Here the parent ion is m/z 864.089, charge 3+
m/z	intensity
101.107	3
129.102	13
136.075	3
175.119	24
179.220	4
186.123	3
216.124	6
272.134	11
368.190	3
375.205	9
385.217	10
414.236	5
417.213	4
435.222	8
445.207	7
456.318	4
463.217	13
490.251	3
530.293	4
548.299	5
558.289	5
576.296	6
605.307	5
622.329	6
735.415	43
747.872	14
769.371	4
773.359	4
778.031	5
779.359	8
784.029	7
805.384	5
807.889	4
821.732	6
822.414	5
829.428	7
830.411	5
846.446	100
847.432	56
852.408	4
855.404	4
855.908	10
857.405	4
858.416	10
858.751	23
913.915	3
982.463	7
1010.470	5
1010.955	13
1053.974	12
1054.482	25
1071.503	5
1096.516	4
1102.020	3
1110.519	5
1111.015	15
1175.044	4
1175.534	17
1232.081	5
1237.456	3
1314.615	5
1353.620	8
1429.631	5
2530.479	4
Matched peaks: 175.119 [y1], 747.872 [y13^2], 805.384 [y14^2], 1010.470 [y18^2], 1053.974 [y19^2], 1110.519 [y20^2], 1175.044 [y21^2], 1096.516 [b10], 1102.020 [y20-17^2], 101.107 [a1], 858.416 [prec-17^3], 136.075 [Y immonium], 858.751 [prec-17^3+i], 1054.482 [y19^2+i]
Assignment: KLEISGHTDDVGSERYNQGLSER (highly likely)
Modifications: none
Calculated monoisotopic mass: 2589.2419 Da
Bond coverage: 7 of 22
From protein: OmpA/MotB domain protein (Amuc_0682, B2UPY4)
Residues the ladder does not order: K1-L2, G6-D9, V11-E22

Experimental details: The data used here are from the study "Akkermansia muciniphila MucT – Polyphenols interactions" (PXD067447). Organism of origin: Akkermansia muciniphila ATCC BAA-835. Sample details: strain: MucT (ATCC BAA-835); material: cells; medium: basal medium; treatment: vehicle control; time: 21 h. Protease for the digest: trypsin. Measured on Orbitrap Exploris 480 (HCD).